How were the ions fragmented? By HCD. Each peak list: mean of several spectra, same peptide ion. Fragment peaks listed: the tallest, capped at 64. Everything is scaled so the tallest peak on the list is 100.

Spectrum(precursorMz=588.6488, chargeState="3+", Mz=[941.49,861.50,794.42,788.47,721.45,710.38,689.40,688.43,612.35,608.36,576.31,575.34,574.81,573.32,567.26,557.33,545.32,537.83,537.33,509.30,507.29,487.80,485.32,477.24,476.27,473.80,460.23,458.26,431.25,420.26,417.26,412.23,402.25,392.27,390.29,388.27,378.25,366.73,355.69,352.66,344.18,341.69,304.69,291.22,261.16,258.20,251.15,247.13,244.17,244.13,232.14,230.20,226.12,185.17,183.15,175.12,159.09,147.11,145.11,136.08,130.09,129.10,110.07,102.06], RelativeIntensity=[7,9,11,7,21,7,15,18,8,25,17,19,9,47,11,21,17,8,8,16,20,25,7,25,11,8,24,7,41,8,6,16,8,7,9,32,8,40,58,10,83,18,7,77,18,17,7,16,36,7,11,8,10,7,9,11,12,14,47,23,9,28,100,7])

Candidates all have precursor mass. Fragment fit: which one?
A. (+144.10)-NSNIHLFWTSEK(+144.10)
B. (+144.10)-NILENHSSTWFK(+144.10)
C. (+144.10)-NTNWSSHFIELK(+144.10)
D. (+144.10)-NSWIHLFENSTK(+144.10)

The answer is A. Matched b and y ions per candidate: 10 for A, 2 for B, 2 for C and 2 for D.

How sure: firm
Fragment matches:
mz,ion
291.22,y(1)
420.26,y(2)
507.29,y(3)
794.42,y(5)
941.49,y(6)
460.23,b(3)
573.32,b(4)
710.38,b(5)
355.69,b(5)^2
412.23,b(6)^2
402.25,y(2)-H2O
545.32,a(4)
102.06,imm. E
110.07,imm. H
159.09,imm. W
145.11,whole tag